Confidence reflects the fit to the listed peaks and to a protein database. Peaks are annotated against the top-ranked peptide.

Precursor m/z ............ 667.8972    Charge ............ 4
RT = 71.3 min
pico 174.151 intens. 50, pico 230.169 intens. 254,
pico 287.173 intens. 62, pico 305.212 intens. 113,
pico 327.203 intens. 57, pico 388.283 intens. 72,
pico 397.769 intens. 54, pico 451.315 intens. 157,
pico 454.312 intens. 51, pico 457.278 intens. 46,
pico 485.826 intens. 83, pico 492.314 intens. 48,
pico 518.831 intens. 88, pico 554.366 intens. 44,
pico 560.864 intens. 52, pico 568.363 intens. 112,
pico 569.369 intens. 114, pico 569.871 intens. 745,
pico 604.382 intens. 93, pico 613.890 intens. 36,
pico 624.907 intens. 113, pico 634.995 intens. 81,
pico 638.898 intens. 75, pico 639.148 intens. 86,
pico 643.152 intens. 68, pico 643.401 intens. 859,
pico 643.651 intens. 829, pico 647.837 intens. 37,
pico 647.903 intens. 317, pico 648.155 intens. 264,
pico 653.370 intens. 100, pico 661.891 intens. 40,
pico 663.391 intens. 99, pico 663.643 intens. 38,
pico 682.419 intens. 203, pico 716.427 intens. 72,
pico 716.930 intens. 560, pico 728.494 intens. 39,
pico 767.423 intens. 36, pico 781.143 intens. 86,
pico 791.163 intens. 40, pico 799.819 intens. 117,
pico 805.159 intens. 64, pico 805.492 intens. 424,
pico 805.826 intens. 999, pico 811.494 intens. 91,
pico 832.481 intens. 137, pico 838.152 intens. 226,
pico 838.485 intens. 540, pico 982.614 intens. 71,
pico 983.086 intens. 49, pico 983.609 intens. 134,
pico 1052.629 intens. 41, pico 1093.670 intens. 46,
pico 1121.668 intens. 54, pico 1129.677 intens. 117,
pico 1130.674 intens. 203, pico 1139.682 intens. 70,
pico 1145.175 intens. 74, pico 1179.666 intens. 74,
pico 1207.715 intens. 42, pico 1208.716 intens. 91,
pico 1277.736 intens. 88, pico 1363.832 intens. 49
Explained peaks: 451.315 [y1+]; 485.826 [y3++]; 569.871 [y5++]; 653.370 [y6++]; 767.423 [y8++]; 397.769 [b2++]; 454.312 [b3++]; 518.831 [b4++]; 568.363 [b5++]; 624.907 [b6++]; 1363.832 [b7+]; 682.419 [b7++]; 560.864 [y5-H2O++]; 604.382 [y6-H3PO4++]; 661.891 [y7-H3PO4++]; 716.930 [b8-H3PO4++]; 643.401 [p-H3PO4++++]; 663.391 [p-H2O++++]; 663.643 [p-NH3++++]; 305.212 [tag ion]; 643.651 [p-H3PO4++++ 13C]
Assignment: (tmtpro)-GK(tmtpro)IEVLDS(ph)PASK(tmtpro)K(tmtpro), probability 0.99
Mods: a TMTpro tag on the N-terminus, a TMTpro tag on K2, phosphorylation on S8, a TMTpro tag on K12 and a TMTpro tag on K13; Matched intensity: 44%; Backbone bonds with an ion: 9 of 12; Taxon: Homo sapiens; Precursor neutral mass: 2667.560 Da; Stretches of unproven order: G1-K2, P9-A10, S11-K12

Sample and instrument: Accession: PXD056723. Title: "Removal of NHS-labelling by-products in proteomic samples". The study covers Homo sapiens and Bos taurus. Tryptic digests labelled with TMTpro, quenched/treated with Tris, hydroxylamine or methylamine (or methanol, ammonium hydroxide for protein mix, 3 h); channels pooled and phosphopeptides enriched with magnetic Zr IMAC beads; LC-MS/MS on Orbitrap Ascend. Recorded for this sample: strain: Expi293; material: cell line tryptic peptides; treatment: pooled quench conditions; extract: phosphopeptide enriched (Zr IMAC); pooled channels: Tris, hydroxylamine, methylamine quench. The digestion used trypsin. Data were collected with HCD fragmentation on Orbitrap Ascend.